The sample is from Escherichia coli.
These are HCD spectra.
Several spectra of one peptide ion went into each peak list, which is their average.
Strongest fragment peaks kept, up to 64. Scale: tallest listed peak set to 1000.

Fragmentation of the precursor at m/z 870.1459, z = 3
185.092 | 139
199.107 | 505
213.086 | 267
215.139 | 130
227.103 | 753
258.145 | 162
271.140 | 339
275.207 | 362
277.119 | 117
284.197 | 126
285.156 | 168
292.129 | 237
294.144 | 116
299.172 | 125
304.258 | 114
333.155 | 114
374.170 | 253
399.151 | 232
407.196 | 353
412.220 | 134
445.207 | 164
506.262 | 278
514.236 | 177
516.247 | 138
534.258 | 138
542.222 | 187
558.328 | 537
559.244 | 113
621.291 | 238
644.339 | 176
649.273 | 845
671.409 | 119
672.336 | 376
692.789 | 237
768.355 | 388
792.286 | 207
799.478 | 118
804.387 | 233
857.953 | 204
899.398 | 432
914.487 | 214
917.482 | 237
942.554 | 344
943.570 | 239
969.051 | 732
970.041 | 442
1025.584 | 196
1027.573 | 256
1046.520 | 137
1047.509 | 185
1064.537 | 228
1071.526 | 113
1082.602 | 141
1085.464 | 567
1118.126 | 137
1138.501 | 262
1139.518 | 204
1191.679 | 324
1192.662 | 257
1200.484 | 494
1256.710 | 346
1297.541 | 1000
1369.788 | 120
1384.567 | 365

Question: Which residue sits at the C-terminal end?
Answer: The residue is lysine (K).

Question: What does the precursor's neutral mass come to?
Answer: Take the m/z, subtract 1.00728, multiply what remains by 3, and you get 2607.416 Da.

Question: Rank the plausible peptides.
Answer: PEFANLPVEELITKLDQLPADKK
Reliability: 0.99

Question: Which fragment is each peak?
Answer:
a2	199.11
b2	227.10
y2	275.21
internal-ANL	299.17
internal-FAN	333.16
b3	374.17
internal-PADK	412.22
b4	445.21
b5-NH3	542.22
y5	558.33
b5	559.24
a6	644.34
y6	671.41
b6	672.34
y7	799.48
y8	914.49
y17++	969.05
y18++	1025.58
y9	1027.57
y19++	1082.60
y20++	1118.13
y21++	1191.68
y11	1256.71
y12	1369.79